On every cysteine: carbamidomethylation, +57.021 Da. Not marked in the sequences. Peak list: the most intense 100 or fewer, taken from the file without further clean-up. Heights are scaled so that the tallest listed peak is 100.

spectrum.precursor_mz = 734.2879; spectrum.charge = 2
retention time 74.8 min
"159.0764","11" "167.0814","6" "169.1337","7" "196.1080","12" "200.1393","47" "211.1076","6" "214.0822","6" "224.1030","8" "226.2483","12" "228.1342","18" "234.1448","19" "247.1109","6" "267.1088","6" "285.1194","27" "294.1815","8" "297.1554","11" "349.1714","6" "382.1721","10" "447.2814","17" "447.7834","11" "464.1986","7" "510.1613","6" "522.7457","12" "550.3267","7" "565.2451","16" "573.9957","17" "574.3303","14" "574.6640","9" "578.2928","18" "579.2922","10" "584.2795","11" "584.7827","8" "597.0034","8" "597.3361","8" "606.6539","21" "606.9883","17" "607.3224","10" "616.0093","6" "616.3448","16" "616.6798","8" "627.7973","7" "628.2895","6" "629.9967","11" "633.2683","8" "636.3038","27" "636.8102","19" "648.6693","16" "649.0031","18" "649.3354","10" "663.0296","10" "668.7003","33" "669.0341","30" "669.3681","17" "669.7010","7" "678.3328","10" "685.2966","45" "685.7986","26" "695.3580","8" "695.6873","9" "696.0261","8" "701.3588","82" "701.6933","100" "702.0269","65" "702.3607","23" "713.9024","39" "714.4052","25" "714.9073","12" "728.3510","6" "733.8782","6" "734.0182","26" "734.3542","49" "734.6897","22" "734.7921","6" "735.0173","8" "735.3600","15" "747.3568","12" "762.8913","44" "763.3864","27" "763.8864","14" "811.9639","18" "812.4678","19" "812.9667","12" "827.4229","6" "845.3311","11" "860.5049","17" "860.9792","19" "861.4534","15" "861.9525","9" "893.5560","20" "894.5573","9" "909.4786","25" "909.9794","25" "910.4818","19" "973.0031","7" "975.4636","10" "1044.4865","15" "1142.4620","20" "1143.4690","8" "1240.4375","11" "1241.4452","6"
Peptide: NLS[+79.9663]DLS[+79.9663]LTDDSK
Posterior probability: 99%
Formula: C53H92N14O30P2; Precursor error: +2.3 ppm; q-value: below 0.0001; Neutral mass: 1466.561 Da; Order not shown by the fragments: N1-L2, S3-D4, S11-K12
Annotation: a2 200.1393, b2-NH3 211.1076, b2 228.1342, y2 234.1448, b3-H3PO4 297.1554, y3 349.1714, y4 464.1986, b4 510.1613, y5 565.2451, y6 678.3328, precursor-H3PO4++ 685.2966, precursor-H3PO4++ isotope 685.7986, y7-H3PO4 747.3568, y7 845.3311, y9-H3PO4 975.4636, y10-H3PO4 1142.4620, y10-H3PO4 isotope 1143.4690, y10 1240.4375, y10 isotope 1241.4452

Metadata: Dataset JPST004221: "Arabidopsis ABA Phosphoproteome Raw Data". The sample originates from Arabidopsis thaliana. Conditions of this sample: strain: Col-0; genotype: wild type; material: root; treatment: abscisic acid (ABA); dose: 50 µM; time: 0 min; extract: phosphopeptide enrichment (HAMMOC). Protein digestion was performed with trypsin. Fragment spectra were generated by HCD and measured on Q Exactive.